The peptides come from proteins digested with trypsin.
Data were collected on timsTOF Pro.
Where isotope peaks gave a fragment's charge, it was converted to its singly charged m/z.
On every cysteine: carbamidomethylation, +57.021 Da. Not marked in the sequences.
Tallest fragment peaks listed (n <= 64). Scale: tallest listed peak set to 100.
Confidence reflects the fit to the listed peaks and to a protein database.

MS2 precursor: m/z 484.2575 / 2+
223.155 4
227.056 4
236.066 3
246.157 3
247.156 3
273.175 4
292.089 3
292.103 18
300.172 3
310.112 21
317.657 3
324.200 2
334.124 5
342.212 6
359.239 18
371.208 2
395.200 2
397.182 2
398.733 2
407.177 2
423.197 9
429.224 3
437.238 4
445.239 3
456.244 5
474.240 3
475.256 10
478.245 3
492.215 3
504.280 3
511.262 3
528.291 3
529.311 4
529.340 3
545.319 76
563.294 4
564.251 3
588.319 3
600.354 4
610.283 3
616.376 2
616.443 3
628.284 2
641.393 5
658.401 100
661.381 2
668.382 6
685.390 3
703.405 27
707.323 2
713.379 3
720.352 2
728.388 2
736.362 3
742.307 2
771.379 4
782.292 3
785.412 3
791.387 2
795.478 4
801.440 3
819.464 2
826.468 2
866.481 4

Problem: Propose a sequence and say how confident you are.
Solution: GDHLWIAR
ID confidence: near certain, 99%

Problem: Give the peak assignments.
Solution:
658.401 → y5
545.319 → y4
310.112 → b3
359.239 → y3
292.103 → b3-H2O
475.256 → prec-H2O++
423.197 → b4
342.212 → y3-NH3
246.157 → y2
300.172 → internal-LW
528.291 → y4-NH3
395.200 → a4
371.208 → internal-WIA

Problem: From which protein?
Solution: Glutamine synthetase (Glul, P15105), residues 215 to 222.

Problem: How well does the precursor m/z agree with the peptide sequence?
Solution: Calculated m/z: 484.2591; error: -3.2 ppm.